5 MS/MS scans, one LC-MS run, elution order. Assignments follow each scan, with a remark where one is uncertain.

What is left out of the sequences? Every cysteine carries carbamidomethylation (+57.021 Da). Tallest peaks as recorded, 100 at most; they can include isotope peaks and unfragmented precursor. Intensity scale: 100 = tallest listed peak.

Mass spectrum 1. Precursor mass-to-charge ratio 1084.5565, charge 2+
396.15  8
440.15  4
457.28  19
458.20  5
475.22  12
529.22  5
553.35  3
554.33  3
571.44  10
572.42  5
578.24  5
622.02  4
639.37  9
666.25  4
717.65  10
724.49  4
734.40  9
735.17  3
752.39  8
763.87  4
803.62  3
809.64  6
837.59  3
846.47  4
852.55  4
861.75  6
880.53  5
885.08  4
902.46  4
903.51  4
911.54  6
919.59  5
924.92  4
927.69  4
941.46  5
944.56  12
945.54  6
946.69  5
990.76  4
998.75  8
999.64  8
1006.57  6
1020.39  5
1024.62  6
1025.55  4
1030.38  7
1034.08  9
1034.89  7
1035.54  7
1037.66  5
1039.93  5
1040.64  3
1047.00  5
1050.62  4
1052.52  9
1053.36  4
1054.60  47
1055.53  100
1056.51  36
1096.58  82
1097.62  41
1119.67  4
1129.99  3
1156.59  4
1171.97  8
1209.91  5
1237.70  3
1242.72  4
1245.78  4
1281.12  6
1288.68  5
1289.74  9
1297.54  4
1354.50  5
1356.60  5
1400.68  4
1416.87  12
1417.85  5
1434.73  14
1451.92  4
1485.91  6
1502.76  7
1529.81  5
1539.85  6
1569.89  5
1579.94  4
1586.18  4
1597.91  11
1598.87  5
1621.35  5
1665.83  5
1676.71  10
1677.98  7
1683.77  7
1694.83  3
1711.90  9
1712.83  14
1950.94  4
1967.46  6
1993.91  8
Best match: [Formyl]-RGHLFLQTDQPIYNPGQR (40%)
Measured neutral mass: 2167.098 Da
Assigned peaks:
ion	m/z
y4	457.28
y4 isotope	458.20
b4-NH3	475.22
y5-H2O	553.35
y5	571.44
y5 isotope	572.42
b5	639.37
a6	724.49
y6 or b6-H2O	734.40
b6	752.39
a7	852.55
b7	880.53
y8	944.56
y8 isotope	945.54
y9-H2O	1054.60
y9-NH3	1055.53
y9-NH3 isotope	1056.51
b9	1096.58
b9 isotope	1097.62
y11	1288.68
y12 or b12-H2O	1416.87
b12	1434.73
y13	1529.81
a13	1569.89
b13-H2O	1579.94
b13	1597.91
b13 isotope	1598.87
y14	1676.71
b14-NH3	1694.83
b14	1711.90
b17	1993.91

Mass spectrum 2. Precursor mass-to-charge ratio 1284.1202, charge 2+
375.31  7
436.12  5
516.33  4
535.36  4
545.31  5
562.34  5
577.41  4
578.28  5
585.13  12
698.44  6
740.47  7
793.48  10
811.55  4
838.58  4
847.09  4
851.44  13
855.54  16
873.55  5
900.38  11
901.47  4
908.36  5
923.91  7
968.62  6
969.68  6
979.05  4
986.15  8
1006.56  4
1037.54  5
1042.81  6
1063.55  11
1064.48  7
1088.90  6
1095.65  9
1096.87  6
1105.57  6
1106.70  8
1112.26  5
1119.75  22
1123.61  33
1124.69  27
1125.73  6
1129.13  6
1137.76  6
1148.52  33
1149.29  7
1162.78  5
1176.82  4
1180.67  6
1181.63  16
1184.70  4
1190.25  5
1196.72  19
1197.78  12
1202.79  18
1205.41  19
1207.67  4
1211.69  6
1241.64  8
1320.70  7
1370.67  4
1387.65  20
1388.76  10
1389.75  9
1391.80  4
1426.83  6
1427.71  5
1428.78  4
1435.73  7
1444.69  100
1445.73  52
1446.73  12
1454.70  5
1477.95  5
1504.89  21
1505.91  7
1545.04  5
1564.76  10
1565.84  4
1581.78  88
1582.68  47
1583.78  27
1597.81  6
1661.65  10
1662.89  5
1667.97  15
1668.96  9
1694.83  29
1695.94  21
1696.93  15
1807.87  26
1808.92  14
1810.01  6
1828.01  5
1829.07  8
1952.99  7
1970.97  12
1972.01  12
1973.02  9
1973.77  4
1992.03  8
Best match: SANGPGLYLIHGPNLYCYSDVEK (99%)
Theoretical neutral mass: 2566.2162 Da
Cleavages seen: 15 of 22
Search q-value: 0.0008
Species: Homo sapiens
Measured neutral mass: 2566.226 Da
Assigned peaks:
ion	m/z
y3	375.31
y5	577.41
y6	740.47
b9-H2O	855.54
b9	873.55
y7	900.38
y7 isotope	901.47
b10-H2O	968.62
b10-NH3	969.68
y16++	986.15
y8	1063.55
y8 isotope	1064.48
a11	1095.65
b11-H2O	1105.57
b11-NH3	1106.70
y19++	1119.75
b11	1123.61
b11 isotope	1124.69
y20++	1148.52
b12-H2O	1162.78
b12	1180.67
y21++	1205.41
y11-NH3	1370.67
y11	1387.65
y11 isotope	1388.76
b14	1391.80
y12	1444.69
y12 isotope	1445.73
b15	1504.89
b15 isotope	1505.91
y13-NH3	1564.76
y13-NH3 isotope	1565.84
y13	1581.78
y13 isotope	1582.68
b16	1667.97
b16 isotope	1668.96
y14	1694.83
y14 isotope	1695.94
y15	1807.87
y15 isotope	1808.92
b17	1828.01
y16-H2O	1952.99
y16	1970.97
y16 isotope	1972.01

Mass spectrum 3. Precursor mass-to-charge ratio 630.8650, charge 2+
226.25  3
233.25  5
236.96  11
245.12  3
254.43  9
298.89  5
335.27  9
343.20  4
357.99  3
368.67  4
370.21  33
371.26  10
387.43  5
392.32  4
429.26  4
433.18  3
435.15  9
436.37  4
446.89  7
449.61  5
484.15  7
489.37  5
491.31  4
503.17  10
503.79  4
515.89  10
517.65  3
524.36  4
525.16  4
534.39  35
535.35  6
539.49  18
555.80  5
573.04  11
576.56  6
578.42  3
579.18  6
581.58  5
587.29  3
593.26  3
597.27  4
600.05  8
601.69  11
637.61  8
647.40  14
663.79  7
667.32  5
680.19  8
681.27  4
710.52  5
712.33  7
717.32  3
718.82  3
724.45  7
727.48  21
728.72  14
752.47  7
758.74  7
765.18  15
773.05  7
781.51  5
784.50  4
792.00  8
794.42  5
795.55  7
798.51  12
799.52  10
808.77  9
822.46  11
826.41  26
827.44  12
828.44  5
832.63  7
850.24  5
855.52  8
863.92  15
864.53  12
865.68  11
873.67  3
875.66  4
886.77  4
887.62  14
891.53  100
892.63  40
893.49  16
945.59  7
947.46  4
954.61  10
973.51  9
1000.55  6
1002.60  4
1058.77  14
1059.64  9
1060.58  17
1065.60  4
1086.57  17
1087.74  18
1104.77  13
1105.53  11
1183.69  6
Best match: [Formyl]-ANRPFLVFIR (80%)
Measured neutral mass: 1259.715 Da
Assigned peaks:
ion	m/z
b3	370.21
b3 isotope	371.26
y3	435.15
y8++	524.36
y4	534.39
y4 isotope	535.35
b5-NH3	597.27
y5	647.40
b6	727.48
y6	794.42
b7	826.41
b7 isotope	827.44
y7	891.53
y7 isotope	892.63
b8	973.51
b9	1086.57

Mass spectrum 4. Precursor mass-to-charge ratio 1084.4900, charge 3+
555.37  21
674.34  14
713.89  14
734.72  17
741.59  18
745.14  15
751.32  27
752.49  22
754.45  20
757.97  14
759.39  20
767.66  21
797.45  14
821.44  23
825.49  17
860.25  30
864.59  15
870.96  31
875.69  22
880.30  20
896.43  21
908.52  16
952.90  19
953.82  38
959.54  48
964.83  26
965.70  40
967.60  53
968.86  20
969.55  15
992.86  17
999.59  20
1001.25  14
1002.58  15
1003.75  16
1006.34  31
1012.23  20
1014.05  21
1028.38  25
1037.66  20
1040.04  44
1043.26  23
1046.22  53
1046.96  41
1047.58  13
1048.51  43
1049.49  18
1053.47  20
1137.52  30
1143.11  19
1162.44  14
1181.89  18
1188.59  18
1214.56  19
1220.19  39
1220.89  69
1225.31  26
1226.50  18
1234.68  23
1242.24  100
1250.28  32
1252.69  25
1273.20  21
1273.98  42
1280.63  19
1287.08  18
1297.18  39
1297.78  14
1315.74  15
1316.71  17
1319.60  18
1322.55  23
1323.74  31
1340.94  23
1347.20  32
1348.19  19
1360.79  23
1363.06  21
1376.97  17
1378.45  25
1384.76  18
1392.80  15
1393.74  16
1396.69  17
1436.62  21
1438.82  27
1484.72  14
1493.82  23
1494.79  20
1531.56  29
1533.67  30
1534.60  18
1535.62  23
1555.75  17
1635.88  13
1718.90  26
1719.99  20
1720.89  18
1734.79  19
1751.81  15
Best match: DGWHSWPIAHQW[Dioxidation]PQGPSAVDAAFSWEEK (25%)
Measured neutral mass: 3250.448 Da
Assigned peaks:
ion	m/z
b6-H2O	751.32
y6	825.49
y16++	860.25
b14-H2O++	870.96
y7	896.43
b15++	908.52
y8	967.60
y17++	968.86
y27+++	1046.22
b20++	1143.11
y22++	1242.24
y11	1252.69
b11	1315.74
y13	1436.62
y14	1493.82
y14 isotope	1494.79
b12	1533.67
b12 isotope	1534.60
y16	1718.90
y16 isotope	1719.99

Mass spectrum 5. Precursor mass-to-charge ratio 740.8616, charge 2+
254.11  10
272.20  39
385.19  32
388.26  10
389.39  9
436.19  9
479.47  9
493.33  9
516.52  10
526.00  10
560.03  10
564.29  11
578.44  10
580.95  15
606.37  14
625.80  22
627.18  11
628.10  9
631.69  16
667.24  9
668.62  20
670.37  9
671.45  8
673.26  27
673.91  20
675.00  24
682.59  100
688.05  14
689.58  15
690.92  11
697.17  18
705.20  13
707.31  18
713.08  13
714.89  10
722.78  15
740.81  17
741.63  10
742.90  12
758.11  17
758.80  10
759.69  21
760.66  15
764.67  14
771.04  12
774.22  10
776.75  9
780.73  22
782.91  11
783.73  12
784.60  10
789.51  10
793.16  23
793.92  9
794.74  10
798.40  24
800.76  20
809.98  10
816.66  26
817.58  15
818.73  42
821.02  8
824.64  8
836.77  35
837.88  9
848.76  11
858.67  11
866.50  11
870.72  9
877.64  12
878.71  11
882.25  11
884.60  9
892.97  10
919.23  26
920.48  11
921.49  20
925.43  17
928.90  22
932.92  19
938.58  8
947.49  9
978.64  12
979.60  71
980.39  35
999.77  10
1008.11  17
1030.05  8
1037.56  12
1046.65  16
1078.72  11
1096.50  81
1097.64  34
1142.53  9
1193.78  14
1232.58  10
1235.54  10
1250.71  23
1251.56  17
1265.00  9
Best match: [Formyl]-DQLPYICQFGIV (40%)
Measured neutral mass: 1479.709 Da
Assigned peaks:
ion	m/z
b2-H2O	254.11
b2	272.20
b3	385.19
y7	836.77
y7 isotope	837.88
y8	999.77
b8	1046.65
y9	1096.50
y9 isotope	1097.64
b10-H2O	1232.58
b10	1250.71
b10 isotope	1251.56

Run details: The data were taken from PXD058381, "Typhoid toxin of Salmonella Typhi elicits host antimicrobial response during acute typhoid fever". Sampled organism(s): Homo sapiens. Plasma proteomics of human participants challenged with wild-type toxigenic or toxin-negative Salmonella Typhi, compared with uninfected baseline samples. The study asks which host proteins are released in response to typhoid toxin during bacteraemia. The sample: material: blood plasma, immunodepleted of 14 abundant proteins. Proteolysis: trypsin. Fragmentation by CID; spectra measured on LTQ Orbitrap Elite. Fragments were measured at unit resolution, so match them within 0.5 m/z.